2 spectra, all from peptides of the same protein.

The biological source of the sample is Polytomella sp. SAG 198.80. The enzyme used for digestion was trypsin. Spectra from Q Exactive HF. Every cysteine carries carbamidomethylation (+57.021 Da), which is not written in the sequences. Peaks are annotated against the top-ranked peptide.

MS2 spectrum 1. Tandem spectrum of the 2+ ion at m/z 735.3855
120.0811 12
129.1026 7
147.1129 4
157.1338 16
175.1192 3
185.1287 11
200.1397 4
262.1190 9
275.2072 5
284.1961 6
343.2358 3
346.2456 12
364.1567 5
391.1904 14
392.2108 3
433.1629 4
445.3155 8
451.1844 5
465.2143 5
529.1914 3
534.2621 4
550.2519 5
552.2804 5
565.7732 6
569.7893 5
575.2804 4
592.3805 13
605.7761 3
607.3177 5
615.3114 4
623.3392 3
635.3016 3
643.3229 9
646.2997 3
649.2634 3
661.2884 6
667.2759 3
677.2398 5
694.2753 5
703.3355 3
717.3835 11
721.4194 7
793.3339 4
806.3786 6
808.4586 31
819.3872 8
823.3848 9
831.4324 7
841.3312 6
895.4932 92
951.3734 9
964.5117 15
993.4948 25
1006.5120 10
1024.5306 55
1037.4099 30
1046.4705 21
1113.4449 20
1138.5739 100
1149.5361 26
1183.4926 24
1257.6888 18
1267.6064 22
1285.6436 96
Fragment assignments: 147.1129 y1, 275.2072 y2, 346.2456 y3, 445.3155 y4, 592.3805 y5, 721.4194 y6, 808.4586 y7, 895.4932 y8, 1024.5306 y9, 1138.5739 y10, 569.7893 y10++, 1285.6436 y11, 643.3229 y11++, 185.1287 b2, 575.2804 b5, 129.1026 y1-H2O, 1006.5120 y9-H2O, 157.1338 a2, 200.1397 int. AK, 262.1190 int. FN, 451.1844 int. SSEF, 120.0811 Imm-F
ID: AIFNESSEFVAKK
Confidence: 0.99

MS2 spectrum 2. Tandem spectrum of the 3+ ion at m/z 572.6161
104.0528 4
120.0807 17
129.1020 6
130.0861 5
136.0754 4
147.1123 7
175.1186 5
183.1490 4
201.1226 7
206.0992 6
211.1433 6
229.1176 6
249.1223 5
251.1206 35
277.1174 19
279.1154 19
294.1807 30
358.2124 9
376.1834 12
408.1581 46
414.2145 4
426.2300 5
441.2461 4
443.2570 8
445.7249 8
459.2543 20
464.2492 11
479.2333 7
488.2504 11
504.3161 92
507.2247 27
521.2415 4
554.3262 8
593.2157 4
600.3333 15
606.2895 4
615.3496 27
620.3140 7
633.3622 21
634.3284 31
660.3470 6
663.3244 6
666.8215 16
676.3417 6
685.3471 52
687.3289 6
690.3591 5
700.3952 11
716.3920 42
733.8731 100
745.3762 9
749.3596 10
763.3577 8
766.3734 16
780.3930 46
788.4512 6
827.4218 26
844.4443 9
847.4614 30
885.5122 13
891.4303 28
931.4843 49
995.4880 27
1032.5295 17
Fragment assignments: 147.1123 y1, 294.1807 y2, 504.3161 y4, 633.3622 y5, 780.3930 y6, 995.4880 y8, 279.1154 b2, 408.1581 b3, 507.2247 b4, 620.3140 b5, 129.1020 y1-H2O, 130.0861 y1-NH3, 615.3496 y5-H2O, 716.3920 y6-CH4SO, 891.4303 y7-NH3, 445.7249 y7-H2O++, 931.4843 y8-CH4SO, 1032.5295 y9-CH4SO, 251.1206 a2, 479.2333 a4, 183.1490 int. PL-CO, 201.1226 int. EV-CO, 211.1433 int. PL, 229.1176 int. EV, 249.1223 int. FE-CO, 277.1174 int. FE, 358.2124 int. PLF, 376.1834 int. FEV, 104.0528 Imm-M, 120.0807 Imm-F
ID: MFEVLTSQM(+15.99)EPLFK
Confidence: 0.99

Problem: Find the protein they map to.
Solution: Plastid triose phosphate isomerase (A6XGS7, Polytomella parva).

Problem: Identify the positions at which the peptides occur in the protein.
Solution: AIFNESSEFVAKK (134-146), MFEVLTSQMEPLFK (173-186).

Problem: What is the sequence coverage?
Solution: Of the 226 residues in the protein, the peptides cover 27, or 12%.